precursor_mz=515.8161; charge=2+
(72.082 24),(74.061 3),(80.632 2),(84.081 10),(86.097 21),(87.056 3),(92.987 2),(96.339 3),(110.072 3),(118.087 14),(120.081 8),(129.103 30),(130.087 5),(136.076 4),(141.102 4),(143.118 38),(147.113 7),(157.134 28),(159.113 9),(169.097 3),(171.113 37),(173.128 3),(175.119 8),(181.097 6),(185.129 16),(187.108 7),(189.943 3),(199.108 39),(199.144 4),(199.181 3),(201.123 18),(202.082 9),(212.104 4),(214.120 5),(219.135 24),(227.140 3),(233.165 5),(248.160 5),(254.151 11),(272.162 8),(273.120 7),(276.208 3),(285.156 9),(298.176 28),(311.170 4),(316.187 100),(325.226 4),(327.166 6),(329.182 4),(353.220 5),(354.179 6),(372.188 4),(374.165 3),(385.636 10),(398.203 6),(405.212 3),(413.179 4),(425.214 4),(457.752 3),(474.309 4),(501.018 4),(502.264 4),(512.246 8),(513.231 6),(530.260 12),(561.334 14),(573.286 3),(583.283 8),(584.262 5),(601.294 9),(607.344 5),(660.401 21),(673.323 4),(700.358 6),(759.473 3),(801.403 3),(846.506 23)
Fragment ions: 72.082 is imm V, 74.061 is imm T, 86.097 is imm L/I, 157.134 is a2, 175.119 is y1, 185.129 is b2, 254.151 is b3-H2O, 272.162 is b3, 353.220 is b4-H2O, 474.309 is y4, 561.334 is y5, 660.401 is y6, 759.473 is y7, 846.506 is y8
First choice: ALSVVSTVVR
Confidence: firm, 99%
Theoretical neutral mass: 1029.6182 Da
Error: -0.6 ppm
Bonds covered: 6 of 9
Source protein: E3 ubiquitin-protein ligase MYCBP2 (Mycbp2, Q7TPH6)
Protein positions: 1906-1915
Species: Mus musculus
Stretches of unproven order: A1-L2, T7-V9

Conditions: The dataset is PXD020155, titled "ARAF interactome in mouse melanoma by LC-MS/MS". Species sampled: Mus musculus. The sample: strain: NRAS-mutated mouse melanoma cells; material: cultured melanoma cells; medium: HAM F-12 with 10% fetal bovine serum; extract: anti-ARAF immunoprecipitation, on-bead tryptic digest. The peptides result from digestion with trypsin. Fragmentation: HCD; instrument: Q Exactive HF-X.